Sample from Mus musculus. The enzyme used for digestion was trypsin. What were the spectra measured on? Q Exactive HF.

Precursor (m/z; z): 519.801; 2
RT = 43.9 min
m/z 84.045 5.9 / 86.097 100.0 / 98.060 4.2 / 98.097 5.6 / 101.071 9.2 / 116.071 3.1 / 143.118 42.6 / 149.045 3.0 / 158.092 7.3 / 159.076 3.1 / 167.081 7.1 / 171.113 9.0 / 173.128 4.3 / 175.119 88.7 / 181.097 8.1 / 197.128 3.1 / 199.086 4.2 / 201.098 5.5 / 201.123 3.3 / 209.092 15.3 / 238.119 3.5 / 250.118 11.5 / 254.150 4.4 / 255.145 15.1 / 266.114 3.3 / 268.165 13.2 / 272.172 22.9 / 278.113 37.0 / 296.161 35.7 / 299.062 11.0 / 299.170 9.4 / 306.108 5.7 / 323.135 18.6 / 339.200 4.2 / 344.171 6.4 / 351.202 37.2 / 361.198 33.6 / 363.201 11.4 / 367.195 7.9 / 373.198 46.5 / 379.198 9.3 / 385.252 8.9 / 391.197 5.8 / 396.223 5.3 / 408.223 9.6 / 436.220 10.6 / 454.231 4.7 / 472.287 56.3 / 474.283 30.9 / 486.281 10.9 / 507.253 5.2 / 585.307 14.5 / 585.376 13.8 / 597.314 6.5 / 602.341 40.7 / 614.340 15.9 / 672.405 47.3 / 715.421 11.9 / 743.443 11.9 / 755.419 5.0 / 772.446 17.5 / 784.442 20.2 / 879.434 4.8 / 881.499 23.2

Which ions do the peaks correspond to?
175.12 y(1) +R | 272.17 y(2) +P | 385.25 y(3) +L | 472.29 y(4) +S | 585.38 y(5) +I | 672.41 y(6) +S | 743.44 y(7) +A | 296.16 b(3) +[Gln->pyro-Glu]-QAL | 367.20 b(4) +A | 454.23 b(5) +S | 158.09 y(1)-17 | 255.15 y(2)-17 | 436.22 b(5)-18 | 84.05 a(1) | 268.17 a(3) | 339.20 a(4) | 159.08 internal AS | 173.13 internal SI-28 | 201.12 internal SI | 86.10 immonium L/I | 101.07 immonium Q

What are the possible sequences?
[Gln->pyro-Glu]-QALASISLPR
Estimated confidence: 99%